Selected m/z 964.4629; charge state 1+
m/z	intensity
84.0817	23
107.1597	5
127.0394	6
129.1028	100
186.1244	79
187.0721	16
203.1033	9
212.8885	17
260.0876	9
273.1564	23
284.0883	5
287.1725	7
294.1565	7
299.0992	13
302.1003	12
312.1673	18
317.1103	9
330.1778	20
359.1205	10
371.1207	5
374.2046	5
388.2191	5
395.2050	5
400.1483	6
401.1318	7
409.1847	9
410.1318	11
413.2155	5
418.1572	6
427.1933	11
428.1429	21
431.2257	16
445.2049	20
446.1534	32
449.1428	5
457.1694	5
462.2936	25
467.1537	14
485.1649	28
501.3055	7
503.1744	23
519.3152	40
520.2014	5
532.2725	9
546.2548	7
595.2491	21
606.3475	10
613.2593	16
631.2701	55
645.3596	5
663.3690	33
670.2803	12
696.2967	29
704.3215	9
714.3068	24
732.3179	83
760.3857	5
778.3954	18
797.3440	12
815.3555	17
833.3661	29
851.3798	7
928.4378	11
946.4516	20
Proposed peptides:
1. GEDGSGKTTL - 0.99
Modified residues: none | Formula: C38H65N11O18 | Precursor mass error: +4.9 ppm | Intensity explained: 65% | Bonds covered: 8 of 9 | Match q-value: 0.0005 | Protein: Cytoplasmic dynein 1 light intermediate chain 2 (DYNC1LI2, O43237) | Location: 61-70 | Species: Homo sapiens | Neutral mass: 963.456 Da | Residues whose order the peaks leave open: G1-E2
Ions assigned:
84.0817	23	imm K-NH3
107.1597	5	unknown
127.0394	6	unknown
129.1028	100	unknown
186.1244	79	internal GK
187.0721	16	b2+
203.1033	9	internal TT
212.8885	17	unknown
260.0876	9	internal DGS
273.1564	23	internal SGK
284.0883	5	unknown
287.1725	7	internal GKT
294.1565	7	unknown
299.0992	13	unknown
302.1003	12	b3+
312.1673	18	unknown
317.1103	9	internal DGSG
330.1778	20	internal GSGK
359.1205	10	b4+
371.1207	5	unknown
374.2046	5	internal SGKT
388.2191	5	internal GKTT
395.2050	5	unknown
400.1483	6	unknown
401.1318	7	unknown
409.1847	9	unknown
410.1318	11	unknown
413.2155	5	unknown
418.1572	6	a5+
427.1933	11	unknown
428.1429	21	b5-H2O+
431.2257	16	unknown
445.2049	20	unknown
446.1534	32	b5+
449.1428	5	unknown
457.1694	5	unknown
462.2936	25	y4+
467.1537	14	unknown
485.1649	28	b6-H2O+
501.3055	7	y5-H2O+
503.1744	23	b6+
519.3152	40	y5+
520.2014	5	unknown
532.2725	9	unknown
546.2548	7	unknown
595.2491	21	unknown
606.3475	10	y6+
613.2593	16	b7-H2O+
631.2701	55	b7+
645.3596	5	y7-H2O+
663.3690	33	y7+
670.2803	12	unknown
696.2967	29	unknown
704.3215	9	a8+
714.3068	24	b8-H2O+
732.3179	83	b8+
760.3857	5	y8-H2O+
778.3954	18	y8+
797.3440	12	unknown
815.3555	17	b9-H2O+
833.3661	29	b9+
851.3798	7	unknown
928.4378	11	unknown
946.4516	20	parent-H2O+

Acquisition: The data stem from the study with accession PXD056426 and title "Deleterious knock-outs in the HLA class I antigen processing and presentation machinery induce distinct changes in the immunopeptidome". Source species: Homo sapiens. Sample conditions: strain: HAP1; material: cultured cells; extract: HLA class I immunopeptides (W6/32 immunoprecipitation). The analysis was done without digesting the sample with a protease. Instrument: Q Exactive HF (fragmentation by HCD).